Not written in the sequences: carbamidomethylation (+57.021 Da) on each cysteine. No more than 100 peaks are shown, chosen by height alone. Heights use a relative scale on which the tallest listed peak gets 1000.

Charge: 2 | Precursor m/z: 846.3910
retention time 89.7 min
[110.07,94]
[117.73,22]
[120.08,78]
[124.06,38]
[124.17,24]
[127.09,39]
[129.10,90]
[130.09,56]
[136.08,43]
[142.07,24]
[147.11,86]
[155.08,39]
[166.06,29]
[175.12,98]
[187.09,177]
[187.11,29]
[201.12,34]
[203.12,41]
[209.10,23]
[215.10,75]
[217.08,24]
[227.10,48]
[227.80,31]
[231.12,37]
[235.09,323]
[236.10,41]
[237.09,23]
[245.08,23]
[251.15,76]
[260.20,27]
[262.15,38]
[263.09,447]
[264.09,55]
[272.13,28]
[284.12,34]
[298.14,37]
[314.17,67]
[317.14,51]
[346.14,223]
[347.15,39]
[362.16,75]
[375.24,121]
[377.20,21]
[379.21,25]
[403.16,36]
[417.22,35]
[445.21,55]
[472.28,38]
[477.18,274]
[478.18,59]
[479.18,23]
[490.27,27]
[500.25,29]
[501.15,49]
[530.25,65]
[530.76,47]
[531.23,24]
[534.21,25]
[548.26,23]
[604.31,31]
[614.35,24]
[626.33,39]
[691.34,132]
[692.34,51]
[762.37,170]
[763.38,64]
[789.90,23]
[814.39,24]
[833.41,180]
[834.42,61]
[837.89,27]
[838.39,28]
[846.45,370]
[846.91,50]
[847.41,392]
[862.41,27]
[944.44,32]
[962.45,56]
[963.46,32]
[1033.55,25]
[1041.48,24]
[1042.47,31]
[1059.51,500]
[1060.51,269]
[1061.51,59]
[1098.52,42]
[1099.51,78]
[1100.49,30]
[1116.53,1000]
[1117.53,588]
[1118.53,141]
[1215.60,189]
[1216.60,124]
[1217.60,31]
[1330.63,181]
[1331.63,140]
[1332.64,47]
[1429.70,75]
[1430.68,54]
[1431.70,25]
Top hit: MMVDVGPEAASNDLSR
Probability: 0.99
Modifications: none | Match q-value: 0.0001 | Neutral mass: 1690.767 Da
Fragment assignments: GP-CO internal (127.09) | GP internal (155.08) | y1 (175.12) | VD-CO internal (187.11) | LS internal (201.12) | MV-CO internal (203.12) | VD internal (215.10) | PE internal (227.10) | MV internal (231.12) | a2 (235.09) | a2+i (236.10) | b2-H2O (245.08) | y2 (262.15) | b2 (263.09) | b2+i (264.09) | DVG internal (272.13) | PEA internal (298.14) | VDV internal (314.17) | MVD internal (346.14) | MVD internal+i (347.15) | b3 (362.16) | y3 (375.24) | MVDV internal (445.21) | b4 (477.18) | b4+i (478.18) | b4+2i (479.18) | y10²⁺ (530.25) | y10²⁺+i (530.76) | y6 (691.34) | y6+i (692.34) | y7 (762.37) | y7+i (763.38) | y8 (833.41) | y8+i (834.42) | y9-H2O (944.44) | y9 (962.45) | y9+i (963.46) | y10 (1059.51) | y10+i (1060.51) | y10+2i (1061.51) | y11-H2O (1098.52) | y11-NH3 (1099.51) | y11 (1116.53) | y11+i (1117.53) | y11+2i (1118.53) | y12 (1215.60) | y12+i (1216.60) | y12+2i (1217.60) | y13 (1330.63) | y13+i (1331.63) | y14 (1429.70)

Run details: Taxonomy: Mus musculus. Protease: trypsin. Fragment spectra were generated by HCD and measured on Orbitrap Exploris 480.